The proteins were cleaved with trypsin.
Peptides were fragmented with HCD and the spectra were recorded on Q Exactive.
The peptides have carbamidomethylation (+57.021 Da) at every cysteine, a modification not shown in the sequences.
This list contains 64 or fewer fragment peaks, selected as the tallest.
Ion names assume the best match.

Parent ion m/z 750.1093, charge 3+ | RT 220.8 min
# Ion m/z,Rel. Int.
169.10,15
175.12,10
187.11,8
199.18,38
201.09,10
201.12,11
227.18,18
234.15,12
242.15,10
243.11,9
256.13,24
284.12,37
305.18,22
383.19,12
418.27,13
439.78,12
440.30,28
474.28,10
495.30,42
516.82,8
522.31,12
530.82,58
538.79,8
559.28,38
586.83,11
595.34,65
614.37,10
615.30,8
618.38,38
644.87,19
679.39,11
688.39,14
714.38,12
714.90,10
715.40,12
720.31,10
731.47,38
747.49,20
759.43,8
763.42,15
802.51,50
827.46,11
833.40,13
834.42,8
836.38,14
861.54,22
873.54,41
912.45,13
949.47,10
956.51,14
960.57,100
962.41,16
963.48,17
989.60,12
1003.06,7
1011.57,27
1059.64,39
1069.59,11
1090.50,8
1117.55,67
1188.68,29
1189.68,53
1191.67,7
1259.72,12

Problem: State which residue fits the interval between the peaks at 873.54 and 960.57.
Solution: Peak-to-peak difference 87.03; matches serine (S), residue mass 87.03.

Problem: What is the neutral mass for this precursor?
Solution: From (m/z − 1.00728) × 3 we get 2247.306 Da.

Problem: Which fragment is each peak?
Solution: {"234.15": "y2+", "305.18": "y3+", "418.27": "y4+", "618.38": "y6+", "731.47": "y7+", "802.51": "y8+", "873.54": "y9+", "960.57": "y10+", "1059.64": "y11+", "1188.68": "y12+", "1259.72": "y13+", "1011.57": "y20++", "227.18": "b2+", "440.30": "b4+", "747.49": "b7+", "861.54": "b8+", "989.60": "b9+", "495.30": "b9++", "530.82": "b10++", "1189.68": "b11+", "595.34": "b11++", "644.87": "b12++", "688.39": "b13++", "759.43": "b15++", "201.12": "y4-NH3++", "1003.06": "y20-NH3++", "522.31": "b10-NH3++", "586.83": "b11-NH3++", "679.39": "b13-H2O++", "714.90": "b14-H2O++", "715.40": "b14-NH3++", "199.18": "a2+", "169.10": "internal VS-H2O", "187.11": "internal VS", "201.09": "internal AE", "243.11": "internal NQ"}

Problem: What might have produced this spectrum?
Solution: LLGRPPINQAEVSAAISLIASK (near certain, 99%)

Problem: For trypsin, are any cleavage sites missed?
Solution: Zero missed sites.

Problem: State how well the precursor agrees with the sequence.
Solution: The error is +4.9 ppm, given a calculated m/z of 750.1056.

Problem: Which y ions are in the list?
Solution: y2, y3, y4, y6, y7, y8, y9, y10, y11, y12, y13 and y20.

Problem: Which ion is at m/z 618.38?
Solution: m/z 618.38 = y6+; the last 6 residues (SLIASK), charge 1+.